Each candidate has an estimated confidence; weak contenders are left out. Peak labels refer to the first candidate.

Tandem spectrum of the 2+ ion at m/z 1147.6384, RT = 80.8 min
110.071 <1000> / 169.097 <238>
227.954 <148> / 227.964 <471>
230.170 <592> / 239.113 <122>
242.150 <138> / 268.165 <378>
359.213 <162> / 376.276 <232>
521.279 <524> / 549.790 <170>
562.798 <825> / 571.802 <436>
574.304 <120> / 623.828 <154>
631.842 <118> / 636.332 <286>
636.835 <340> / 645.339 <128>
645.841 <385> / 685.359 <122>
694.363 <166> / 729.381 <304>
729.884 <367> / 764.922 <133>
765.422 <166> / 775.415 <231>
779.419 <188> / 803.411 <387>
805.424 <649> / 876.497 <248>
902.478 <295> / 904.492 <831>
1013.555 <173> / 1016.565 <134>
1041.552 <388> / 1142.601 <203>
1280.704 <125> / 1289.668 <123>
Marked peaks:
376.28,y1
359.21,b1
574.30,b3
803.41,b5
902.48,b6
631.84,y9-NH3++
775.42,a5
230.17,intact tag
Possible peptides: {"(+229.16)-ESQTQVIWATGLNNFK(+229.16)": "very likely"}
Modifications: a TMT 6/10/11-plex tag on the N-terminus and a TMT 6/10/11-plex tag on K16
Monoisotopic mass: 2293.2472 Da
Explained intensity: 18%
Protein: Regulator of chromosome condensation (Rcc1, P25171)
Measured neutral mass: 2293.262 Da
Order not fixed by the main ion series: S2-Q3, T4-Q5, I7-F15

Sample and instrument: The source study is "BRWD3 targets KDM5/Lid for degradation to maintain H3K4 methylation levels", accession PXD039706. The sample under study is from Drosophila melanogaster. Recorded for this sample: material: embryos; time: 18-24 h after egg laying; extract: anti-HA immunoprecipitation; mixed conditions: BRWD3-HA IP and Oregon-R control IP, 3 replicates each. Digestion enzyme: trypsin. Fragmentation was carried out by HCD, with Orbitrap Fusion as the instrument.